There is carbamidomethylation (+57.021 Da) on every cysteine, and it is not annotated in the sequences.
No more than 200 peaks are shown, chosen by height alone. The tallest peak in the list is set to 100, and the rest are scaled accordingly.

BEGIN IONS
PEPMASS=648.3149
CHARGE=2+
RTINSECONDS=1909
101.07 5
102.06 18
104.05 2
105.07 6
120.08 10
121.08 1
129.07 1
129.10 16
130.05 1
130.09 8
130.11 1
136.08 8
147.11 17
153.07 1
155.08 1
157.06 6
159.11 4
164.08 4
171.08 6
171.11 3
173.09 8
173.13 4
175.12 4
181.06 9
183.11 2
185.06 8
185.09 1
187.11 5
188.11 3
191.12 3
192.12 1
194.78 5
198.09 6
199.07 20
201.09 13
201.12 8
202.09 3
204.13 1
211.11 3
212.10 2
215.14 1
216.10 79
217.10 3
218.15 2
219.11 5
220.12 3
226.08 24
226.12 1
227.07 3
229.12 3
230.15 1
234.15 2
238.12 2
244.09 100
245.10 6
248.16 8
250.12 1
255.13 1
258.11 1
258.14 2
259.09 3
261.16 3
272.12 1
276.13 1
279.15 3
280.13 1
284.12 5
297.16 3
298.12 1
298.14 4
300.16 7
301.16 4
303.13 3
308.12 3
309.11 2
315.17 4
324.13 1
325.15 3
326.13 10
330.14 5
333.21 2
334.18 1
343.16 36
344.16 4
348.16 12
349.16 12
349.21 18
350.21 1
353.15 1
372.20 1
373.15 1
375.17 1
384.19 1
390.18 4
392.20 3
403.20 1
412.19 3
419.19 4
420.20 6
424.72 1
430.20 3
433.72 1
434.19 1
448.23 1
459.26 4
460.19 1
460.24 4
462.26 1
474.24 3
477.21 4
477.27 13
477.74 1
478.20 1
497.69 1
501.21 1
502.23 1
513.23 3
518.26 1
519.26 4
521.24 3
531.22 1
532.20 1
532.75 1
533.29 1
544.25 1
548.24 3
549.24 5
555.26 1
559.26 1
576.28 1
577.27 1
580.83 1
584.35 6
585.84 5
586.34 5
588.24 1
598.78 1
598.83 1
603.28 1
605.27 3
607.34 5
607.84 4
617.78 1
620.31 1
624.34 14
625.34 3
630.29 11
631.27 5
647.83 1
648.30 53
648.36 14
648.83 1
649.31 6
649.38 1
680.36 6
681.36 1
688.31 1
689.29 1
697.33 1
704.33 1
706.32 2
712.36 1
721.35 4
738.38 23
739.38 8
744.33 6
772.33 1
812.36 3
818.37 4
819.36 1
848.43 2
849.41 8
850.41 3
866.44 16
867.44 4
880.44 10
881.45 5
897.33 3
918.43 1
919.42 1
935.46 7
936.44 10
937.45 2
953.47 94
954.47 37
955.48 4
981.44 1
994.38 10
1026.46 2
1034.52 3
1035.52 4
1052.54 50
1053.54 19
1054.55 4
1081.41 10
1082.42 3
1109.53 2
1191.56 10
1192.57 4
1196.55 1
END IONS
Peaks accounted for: 101.07 (imm. Q) | 102.06 (imm. E) | 120.08 (imm. F) | 121.08 (imm. F isotope) | 129.10 (y_1-H2O) | 130.09 (y_1-NH3) | 130.11 (y_1-H2O isotope) | 147.11 (y_1) | 159.11 (VS-CO internal) | 187.11 (VS internal) | 201.12 (EV-CO internal) | 211.11 (EV-H2O internal) | 216.10 (a_2) | 217.10 (a_2 isotope) | 226.08 (b_2-H2O) | 227.07 (b_2-NH3) | 229.12 (EV internal) | 230.15 (y_2-H2O) | 244.09 (b_2) | 245.10 (b_2 isotope) | 248.16 (y_2) | 276.13 (FQ internal) | 315.17 (a_3) | 325.15 (b_3-H2O) | 326.13 (b_3-NH3) | 330.14 (SQN internal) | 343.16 (b_3) | 344.16 (b_3 isotope) | 349.21 (y_3) | 350.21 (y_3 isotope) | 390.18 (QNF internal) | 412.19 (b_4-H2O) | 424.72 (y_7-H2O++) | 430.20 (b_4) | 433.72 (y_7++) | 459.26 (y_4-H2O) | 460.24 (y_4-NH3) | 477.21 (SQNF internal) | 477.27 (y_4) | 518.26 (y_9-NH3++) | 624.34 (y_5) | 625.34 (y_5 isotope) | 721.35 (y_6-NH3) | 738.38 (y_6) | 739.38 (y_6 isotope) | 848.43 (y_7-H2O) | 849.41 (y_7-NH3) | 850.41 (y_7-NH3 isotope) | 866.44 (y_7) | 867.44 (y_7 isotope) | 935.46 (y_8-H2O) | 936.44 (y_8-NH3) | 937.45 (y_8-NH3 isotope) | 953.47 (y_8) | 954.47 (y_8 isotope) | 955.48 (y_8 2nd isotope) | 1034.52 (y_9-H2O) | 1035.52 (y_9-NH3) | 1052.54 (y_9) | 1053.54 (y_9 isotope) | 1054.55 (y_9 2nd isotope)
Proposed sequence: NEVSQNFQTTK (confident, 99%)
Error: -0.1 ppm
Bond coverage: 9 of 10
Protein match: Protein Niban 1 (NIBAN1, Q9BZQ8)
Location: 374-384
Taxon: Homo sapiens
Neutral mass: 1294.615 Da
Residues whose order the peaks leave open: N1-E2

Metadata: Sample source (organism): Homo sapiens. These are HCD spectra.